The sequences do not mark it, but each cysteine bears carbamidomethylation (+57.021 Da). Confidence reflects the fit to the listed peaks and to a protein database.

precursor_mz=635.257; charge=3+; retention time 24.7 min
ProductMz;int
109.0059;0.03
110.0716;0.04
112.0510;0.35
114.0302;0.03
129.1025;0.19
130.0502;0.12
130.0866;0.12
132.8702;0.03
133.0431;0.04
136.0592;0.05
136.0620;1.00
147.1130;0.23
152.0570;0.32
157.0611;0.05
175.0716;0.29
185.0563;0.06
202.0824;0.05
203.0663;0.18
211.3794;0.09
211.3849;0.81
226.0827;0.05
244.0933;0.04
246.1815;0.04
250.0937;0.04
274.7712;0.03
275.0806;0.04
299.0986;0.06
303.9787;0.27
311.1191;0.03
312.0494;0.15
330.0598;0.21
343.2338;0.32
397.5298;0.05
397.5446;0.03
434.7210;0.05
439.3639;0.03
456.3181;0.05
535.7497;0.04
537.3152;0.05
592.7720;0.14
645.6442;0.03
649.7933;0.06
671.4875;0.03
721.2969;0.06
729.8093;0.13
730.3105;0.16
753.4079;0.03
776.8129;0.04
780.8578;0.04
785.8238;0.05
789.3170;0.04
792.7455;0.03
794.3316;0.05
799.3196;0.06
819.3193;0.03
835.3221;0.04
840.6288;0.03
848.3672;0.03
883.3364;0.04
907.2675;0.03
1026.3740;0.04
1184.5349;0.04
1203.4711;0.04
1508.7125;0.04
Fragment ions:
ion	m/z
y1	147.11
y2	246.18
y3	343.23
y4	456.32
y6	753.41
y7 2+	434.72
y9 2+	535.75
y10	1184.53
y10 2+	592.77
y11 2+	649.79
y12 2+	729.81
y13 2+	794.33
b2	203.07
y1-H2O	129.10
y1-NH3	130.09
y12-NH3 2+	721.30
y13-NH3 2+	785.82
b2-H2O	185.06
b3-H2O	299.10
a2	175.07
H immonium	110.07
C(cam) immonium	133.04
y12 2+ isotope	730.31
Rank 1: DSNECNNSDDHCLPVK 0.99
Modified residues: only the fixed ones
Explained intensity: 35%
Cleavages seen: 12 of 15
Observed mass: 1902.749 Da
Residues whose order the peaks leave open: D1-S2, S8-D9, H11-C12

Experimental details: The sample was obtained from Mus musculus. Sample conditions: material: brain hemisphere dissociated cells; genotype: wild type (R6/2 littermate); treatment: UV cross-linked (254 nm); extract: oligo(dT) pull-down of RNA-bound peptides; method: Q Exactive HF, C18 nanoLC, DDA. The peptides result from digestion with trypsin. These are HCD spectra.